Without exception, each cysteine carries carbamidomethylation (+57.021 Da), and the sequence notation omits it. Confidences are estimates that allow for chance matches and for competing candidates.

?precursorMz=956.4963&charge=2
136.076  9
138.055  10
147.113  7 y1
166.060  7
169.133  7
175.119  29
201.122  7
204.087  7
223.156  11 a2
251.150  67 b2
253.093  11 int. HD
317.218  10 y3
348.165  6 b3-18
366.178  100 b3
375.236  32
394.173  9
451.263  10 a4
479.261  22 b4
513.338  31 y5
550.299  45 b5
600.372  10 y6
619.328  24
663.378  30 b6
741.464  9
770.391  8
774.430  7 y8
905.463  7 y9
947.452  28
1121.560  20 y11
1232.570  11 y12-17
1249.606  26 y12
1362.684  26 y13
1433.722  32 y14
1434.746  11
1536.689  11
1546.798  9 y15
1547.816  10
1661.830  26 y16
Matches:
- LHDIAIQSEMSSSPVAVK (prob. 0.99)
Calculated monoisotopic mass: 1910.9772 Da
Mass error: +0.5 ppm
Intensity explained: 71%
Bonds covered: 12 of 17
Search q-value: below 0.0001
Measured neutral mass: 1910.978 Da
Stretches of unproven order: L1-H2, S8-E9, P14-V15, A16-V17

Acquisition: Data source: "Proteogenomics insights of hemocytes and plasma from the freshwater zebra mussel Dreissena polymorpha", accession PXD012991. Taxonomy: Dreissena polymorpha. The digestion used trypsin. Instrument: Q Exactive.